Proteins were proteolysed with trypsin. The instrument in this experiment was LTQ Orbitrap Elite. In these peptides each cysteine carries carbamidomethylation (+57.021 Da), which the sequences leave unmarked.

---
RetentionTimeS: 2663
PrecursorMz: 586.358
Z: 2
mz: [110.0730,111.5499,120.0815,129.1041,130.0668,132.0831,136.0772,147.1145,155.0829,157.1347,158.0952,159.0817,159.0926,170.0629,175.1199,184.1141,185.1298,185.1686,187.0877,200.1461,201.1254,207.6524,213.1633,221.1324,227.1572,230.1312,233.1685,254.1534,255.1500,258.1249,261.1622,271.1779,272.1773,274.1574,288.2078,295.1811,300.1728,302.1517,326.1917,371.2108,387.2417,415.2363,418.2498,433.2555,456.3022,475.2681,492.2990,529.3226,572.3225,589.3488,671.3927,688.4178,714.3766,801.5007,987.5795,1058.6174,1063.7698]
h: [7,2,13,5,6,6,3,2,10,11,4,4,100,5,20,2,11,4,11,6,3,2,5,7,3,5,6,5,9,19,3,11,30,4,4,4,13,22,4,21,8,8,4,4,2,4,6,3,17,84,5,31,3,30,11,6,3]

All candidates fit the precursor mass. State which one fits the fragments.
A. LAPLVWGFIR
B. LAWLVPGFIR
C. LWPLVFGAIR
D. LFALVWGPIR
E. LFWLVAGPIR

B: LAWLVPGFIR.

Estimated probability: 99%
Interpreted peaks:
  120.0815 F immonium
  155.0829 PG internal
  157.1347 a2
  158.0952 y1-NH3
  159.0926 W immonium
  175.1199 y1
  185.1298 b2
  230.1312 AW-CO internal
  254.1534 VPG internal
  258.1249 AW internal
  261.1622 FI internal
  271.1779 y2-NH3
  272.1773 WL-CO internal
  288.2078 y2
  295.1811 y5 2+
  300.1728 WL internal
  302.1517 PGF internal
  371.2108 b3
  415.2363 PGFI internal
  418.2498 y3-NH3
  475.2681 y4-NH3
  492.2990 y4
  572.3225 y5-NH3
  589.3488 y5
  671.3927 y6-NH3
  688.4178 y6
  801.5007 y7
  987.5795 y8
  1058.6174 y9